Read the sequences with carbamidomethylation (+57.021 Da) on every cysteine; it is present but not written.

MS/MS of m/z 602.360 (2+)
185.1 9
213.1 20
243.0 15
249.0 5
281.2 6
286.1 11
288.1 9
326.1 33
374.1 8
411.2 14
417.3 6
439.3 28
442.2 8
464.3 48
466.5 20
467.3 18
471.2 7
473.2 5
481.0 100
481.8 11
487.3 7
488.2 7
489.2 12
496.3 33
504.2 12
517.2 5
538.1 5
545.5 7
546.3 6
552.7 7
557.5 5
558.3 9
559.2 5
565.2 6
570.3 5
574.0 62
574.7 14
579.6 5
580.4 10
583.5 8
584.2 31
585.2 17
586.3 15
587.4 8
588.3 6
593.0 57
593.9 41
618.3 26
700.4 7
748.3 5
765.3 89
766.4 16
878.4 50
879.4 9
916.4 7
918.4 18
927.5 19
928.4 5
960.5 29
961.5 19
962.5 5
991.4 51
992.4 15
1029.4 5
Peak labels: 765.3 = y6 | 593.0 = p-H2O²⁺ | 991.4 = y8 | 878.4 = y7 | 496.3 = y8²⁺ | 326.1 = b3 | 439.3 = b4 | 618.3 = y5 | 213.1 = b2 | 766.4 = y6+i | 992.4 = y8+i | 411.2 = a4 | 504.2 = y4 | 879.4 = y7+i | 288.1 = y2 | 185.1 = a2 | 558.3 = a5 | 374.1 = y6-H2O²⁺ | 916.4 = b8 | 552.7 = y9²⁺ | 700.4 = b6 | 417.3 = y3 | 748.3 = y6-NH3 | 1029.4 = b9
Likeliest peptide: VLLLFNSELR (very high)
Mods: none; Molecular formula: C56H94N14O15; Calculated mass: 1202.7023 Da; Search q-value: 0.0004; Precursor neutral mass: 1202.705 Da; Order taken from the database: none

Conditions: Sample details: run type: standard; material: synthetic tryptic peptide pool. Instrument: Orbitrap Fusion ETD (fragmentation by CID). The fragment scans are low resolution (about ±0.5 m/z). Material: synthetic peptides.